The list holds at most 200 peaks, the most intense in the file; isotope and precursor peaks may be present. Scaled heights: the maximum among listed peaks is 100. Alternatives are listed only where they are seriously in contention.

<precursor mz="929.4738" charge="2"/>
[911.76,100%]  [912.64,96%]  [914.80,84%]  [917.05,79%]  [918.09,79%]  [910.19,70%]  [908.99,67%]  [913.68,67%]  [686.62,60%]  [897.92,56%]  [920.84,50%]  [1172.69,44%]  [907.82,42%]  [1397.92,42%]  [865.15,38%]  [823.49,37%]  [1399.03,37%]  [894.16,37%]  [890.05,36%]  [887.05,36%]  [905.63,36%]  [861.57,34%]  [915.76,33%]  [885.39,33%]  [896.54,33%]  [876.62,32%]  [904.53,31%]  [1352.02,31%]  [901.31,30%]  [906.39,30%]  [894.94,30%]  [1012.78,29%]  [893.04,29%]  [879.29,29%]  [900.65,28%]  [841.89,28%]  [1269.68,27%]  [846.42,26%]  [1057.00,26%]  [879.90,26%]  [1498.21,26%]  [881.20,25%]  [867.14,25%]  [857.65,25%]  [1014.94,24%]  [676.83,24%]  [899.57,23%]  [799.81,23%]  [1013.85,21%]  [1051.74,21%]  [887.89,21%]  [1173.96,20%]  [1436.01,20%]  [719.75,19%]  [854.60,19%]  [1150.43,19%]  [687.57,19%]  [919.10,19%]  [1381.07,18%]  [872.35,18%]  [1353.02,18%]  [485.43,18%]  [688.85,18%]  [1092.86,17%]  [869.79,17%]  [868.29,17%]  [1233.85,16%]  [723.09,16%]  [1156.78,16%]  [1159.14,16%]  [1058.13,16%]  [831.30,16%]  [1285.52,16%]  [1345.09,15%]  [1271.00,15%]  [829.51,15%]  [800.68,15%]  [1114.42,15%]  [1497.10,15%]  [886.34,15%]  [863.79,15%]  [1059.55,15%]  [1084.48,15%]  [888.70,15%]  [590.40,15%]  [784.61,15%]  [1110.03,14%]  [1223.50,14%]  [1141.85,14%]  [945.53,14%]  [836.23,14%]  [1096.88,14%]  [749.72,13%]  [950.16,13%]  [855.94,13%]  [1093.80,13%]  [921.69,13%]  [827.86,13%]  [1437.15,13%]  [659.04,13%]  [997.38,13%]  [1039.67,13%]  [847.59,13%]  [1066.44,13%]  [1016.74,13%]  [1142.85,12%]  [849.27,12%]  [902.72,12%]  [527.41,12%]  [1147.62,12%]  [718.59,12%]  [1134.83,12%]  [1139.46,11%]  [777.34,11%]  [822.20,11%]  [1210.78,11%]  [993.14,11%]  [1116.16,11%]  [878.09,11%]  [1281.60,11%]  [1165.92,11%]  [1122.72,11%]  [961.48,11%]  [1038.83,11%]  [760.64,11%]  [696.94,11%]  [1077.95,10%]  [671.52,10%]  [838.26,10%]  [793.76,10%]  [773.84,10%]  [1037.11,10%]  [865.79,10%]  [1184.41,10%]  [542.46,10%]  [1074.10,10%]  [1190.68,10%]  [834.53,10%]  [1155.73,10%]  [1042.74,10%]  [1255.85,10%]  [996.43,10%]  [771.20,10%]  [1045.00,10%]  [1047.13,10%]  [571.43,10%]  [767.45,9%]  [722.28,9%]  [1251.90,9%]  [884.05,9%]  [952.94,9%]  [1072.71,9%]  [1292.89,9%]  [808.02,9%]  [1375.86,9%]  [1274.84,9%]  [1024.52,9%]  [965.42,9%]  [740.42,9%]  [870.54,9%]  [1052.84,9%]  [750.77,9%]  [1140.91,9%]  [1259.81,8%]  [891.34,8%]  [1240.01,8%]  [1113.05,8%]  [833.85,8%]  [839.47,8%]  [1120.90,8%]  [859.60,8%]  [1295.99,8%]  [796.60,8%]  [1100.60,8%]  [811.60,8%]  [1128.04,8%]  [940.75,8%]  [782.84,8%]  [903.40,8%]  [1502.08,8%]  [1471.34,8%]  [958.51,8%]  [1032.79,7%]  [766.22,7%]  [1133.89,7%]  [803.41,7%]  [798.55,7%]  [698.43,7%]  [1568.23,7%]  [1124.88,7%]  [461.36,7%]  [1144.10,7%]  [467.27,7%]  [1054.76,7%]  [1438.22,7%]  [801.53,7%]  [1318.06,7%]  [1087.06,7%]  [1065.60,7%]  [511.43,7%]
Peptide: TPYVQEQVNIGSGPPGSK (90%)
Mods: none; Formula: C81H128N22O28; Monoisotopic mass: 1856.9268 Da; Intensity explained: 15%; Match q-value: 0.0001; Measured neutral mass: 1856.933 Da; Residues whose order the peaks leave open: T1-V4, G11-S12, P14-K18
Identified fragments:
ion	m/z
y10	913.68
y8	686.62
parent-H2O++	920.84
b10	1172.69
y14	1397.92
y14 isotope	1399.03
y11	1012.78
y13	1269.68
b7	846.42
y11 isotope	1013.85
y8 isotope	687.57
y5	485.43
b7-NH3	829.51
b9	1059.55
b8	945.53
b7 isotope	847.59
b6	718.59
y6	542.46
b5-H2O	571.43
y12	1140.91
b4	461.36

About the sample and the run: Organism(s): Selaginella moellendorffii. Conditions of this sample: run type: fraction series; material: green tissue; extract: native protein extract, size exclusion chromatography; fraction: SEC fraction 20. The digest was prepared with trypsin. Instrument used: Orbitrap Fusion Lumos. Fragment m/z values are accurate only to about 0.5.